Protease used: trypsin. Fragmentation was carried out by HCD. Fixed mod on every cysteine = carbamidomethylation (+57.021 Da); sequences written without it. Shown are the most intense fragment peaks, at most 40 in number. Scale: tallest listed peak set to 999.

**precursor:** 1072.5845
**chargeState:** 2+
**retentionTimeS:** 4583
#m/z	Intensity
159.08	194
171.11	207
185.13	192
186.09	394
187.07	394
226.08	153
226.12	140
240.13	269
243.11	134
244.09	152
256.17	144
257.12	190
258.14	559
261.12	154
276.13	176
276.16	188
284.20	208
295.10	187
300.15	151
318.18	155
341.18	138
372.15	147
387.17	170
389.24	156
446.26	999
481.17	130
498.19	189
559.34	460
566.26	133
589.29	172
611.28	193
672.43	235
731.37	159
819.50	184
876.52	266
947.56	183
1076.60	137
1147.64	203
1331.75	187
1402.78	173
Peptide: DAGQGSLLAALAEAGFLIGLEK
Probability: 0.99
Modified residues: none
Formula: C96H158N24O31
Bond coverage: 15 of 21
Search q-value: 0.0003
Precursor neutral mass: 2143.154 Da
Order not shown by the fragments: D1-A2, G5-L8, A10-L11, E21-K22
Interpreted peaks: 446.26 y4, 258.14 y2-H2O, 559.34 y5, 187.07 b2, 186.09 int GQ, 876.52 y8, 672.43 y6, 284.20 int LIG, 171.11 int IG, 1147.64 y11, 159.08 a2, 611.28 b7-H2O, 185.13 int LA, 257.12 int AGQ, 498.19 b6-H2O, 276.16 y2, 1331.75 y13, 819.50 y7, 947.56 y9, 276.13 int AGF, 1402.78 y14, 389.24 y3, 318.18 int GFL, 226.08 b3-H2O, 244.09 b3, 300.15 int GLE, 372.15 b4, 256.17 int LAA, 1076.60 y10, 243.11 int GQG